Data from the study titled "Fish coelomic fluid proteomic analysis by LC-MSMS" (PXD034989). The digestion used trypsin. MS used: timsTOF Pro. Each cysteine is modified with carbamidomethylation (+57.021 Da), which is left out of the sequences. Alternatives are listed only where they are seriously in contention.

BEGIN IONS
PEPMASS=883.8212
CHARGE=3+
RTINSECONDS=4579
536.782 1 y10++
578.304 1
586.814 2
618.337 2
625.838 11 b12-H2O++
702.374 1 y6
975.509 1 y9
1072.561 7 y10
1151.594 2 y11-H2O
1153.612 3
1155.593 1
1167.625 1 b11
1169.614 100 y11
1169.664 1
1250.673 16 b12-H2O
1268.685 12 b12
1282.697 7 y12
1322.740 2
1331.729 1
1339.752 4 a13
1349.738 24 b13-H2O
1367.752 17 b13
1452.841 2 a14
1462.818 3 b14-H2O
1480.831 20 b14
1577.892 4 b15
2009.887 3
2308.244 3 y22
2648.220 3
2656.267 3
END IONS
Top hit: LDIGSDVRPTLTVLPPSSVELQQGK
Match probability: 90%
Monoisotopic mass: 2648.4385 Da | Bonds covered: 8 of 24 | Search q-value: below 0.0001 | Precursor neutral mass: 2648.442 Da | Residues the ladder does not order: L1-I3, G4-L11, S17-V19, E20-K25